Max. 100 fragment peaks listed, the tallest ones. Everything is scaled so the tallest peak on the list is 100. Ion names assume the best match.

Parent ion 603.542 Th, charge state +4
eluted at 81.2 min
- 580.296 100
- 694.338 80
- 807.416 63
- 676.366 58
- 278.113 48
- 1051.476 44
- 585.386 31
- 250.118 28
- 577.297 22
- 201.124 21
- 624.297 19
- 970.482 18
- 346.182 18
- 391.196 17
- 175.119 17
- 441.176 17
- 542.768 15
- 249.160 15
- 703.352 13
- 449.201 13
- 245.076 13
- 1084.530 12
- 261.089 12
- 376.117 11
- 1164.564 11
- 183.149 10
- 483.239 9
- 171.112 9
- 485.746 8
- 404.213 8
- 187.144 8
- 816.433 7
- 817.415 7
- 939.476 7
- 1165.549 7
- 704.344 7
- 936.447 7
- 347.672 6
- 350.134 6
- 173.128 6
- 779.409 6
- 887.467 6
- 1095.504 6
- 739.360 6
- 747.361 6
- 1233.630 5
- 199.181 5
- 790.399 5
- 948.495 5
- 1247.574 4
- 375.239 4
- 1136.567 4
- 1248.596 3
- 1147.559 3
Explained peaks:
y(1) +R 175.119
y(3) +NG 346.182
y(4) +H 483.239
y(5) +P 580.296
y(6) +N 694.338
y(6)++ 347.672
y(8) +YI 970.482
y(8)++ 485.746
y(9) +N 1084.530
y(9)++ 542.768
y(10) +Y 1247.574
y(10)++ 624.297
b(3) +KVF 375.239
b(5) +SD 577.297
b(6) +V 676.366
b(7) +M 807.416
b(7)++ 404.213
b(8) +E 936.447
b(9) +D 1051.476
b(10) +L 1164.564
y(7)-NH3 790.399
a(7) 779.409
a(10) 1136.567
internal-ED 245.076
internal-YN-CO 250.118
internal-ME 261.089
internal-YN 278.113
internal-FSD 350.134
internal-MED 376.117
internal-LYN 391.196
internal-YNY 441.176
internal-VFSD 449.201
Putative peptide: KVFSDVMEDLYNYINPHNGR - 0.99
PTMs: none
Formula: C107H159N29O33S
Theoretical neutral mass: 2410.1376 Da
Share of listed intensity explained: 79%
Bond coverage: 14 of 19
Protein: Ribonucleoside-diphosphate reductase large subunit (Rrm1, P07742)
Precursor neutral mass: 2410.139 Da
Stretches of unproven order: K1-F3, S4-D5, Y13-I14, N18-G19

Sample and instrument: Sample from Mus musculus. Proteins were proteolysed with trypsin. Spectra were recorded on Q Exactive HF-X using HCD fragmentation.